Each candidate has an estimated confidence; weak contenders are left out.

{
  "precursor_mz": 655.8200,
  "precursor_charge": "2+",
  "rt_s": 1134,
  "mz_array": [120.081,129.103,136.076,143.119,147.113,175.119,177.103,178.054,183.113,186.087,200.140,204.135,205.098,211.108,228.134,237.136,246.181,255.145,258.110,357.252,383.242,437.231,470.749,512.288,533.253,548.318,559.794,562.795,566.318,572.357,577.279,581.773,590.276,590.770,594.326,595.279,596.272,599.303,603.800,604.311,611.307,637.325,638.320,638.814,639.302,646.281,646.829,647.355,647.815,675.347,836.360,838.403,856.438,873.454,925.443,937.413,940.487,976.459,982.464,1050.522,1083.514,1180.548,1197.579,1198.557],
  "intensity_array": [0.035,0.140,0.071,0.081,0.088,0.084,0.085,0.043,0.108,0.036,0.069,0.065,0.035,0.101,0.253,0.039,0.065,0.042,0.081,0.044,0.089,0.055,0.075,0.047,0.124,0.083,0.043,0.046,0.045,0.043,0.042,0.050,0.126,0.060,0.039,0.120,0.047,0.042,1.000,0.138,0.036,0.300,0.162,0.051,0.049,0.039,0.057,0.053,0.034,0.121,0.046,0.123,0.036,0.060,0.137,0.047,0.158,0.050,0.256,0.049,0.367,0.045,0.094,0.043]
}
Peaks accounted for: 129.10: y1-H2O, 136.08: immonium Y, 147.11: y1, 200.14: a2, 211.11: b2-NH3, 228.13: b2, 246.18: y2, 383.24: y3, 512.29: y4, 533.25: y9-H2O++, 590.28: y10-H2O++, 590.77: y10-NH3++, 675.35: y5, 838.40: y6, 925.44: y7, 982.46: y8, 1083.51: y9
Match: LNTGSYYEHVK
Estimated confidence: 0.99
Theoretical neutral mass: 1309.6303 Da | Cleavages seen: 9 of 10 | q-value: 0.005 | From protein: Cyclic GMP-AMP synthase (CGAS, Q8N884) | Observed mass: 1309.625 Da | Termini: one end was not made by the enzyme | Stretches of unproven order: L1-N2

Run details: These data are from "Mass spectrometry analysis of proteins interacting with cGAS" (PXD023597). The sample material stems from Homo sapiens. Sample conditions: strain: HEK293A; material: cell lysate immunoprecipitate; extract: S-protein agarose pull-down, SDS-PAGE gel slices, trypsin digest. For digestion, trypsin was used. Mass spectrometer LTQ Orbitrap Elite, fragmentation HCD.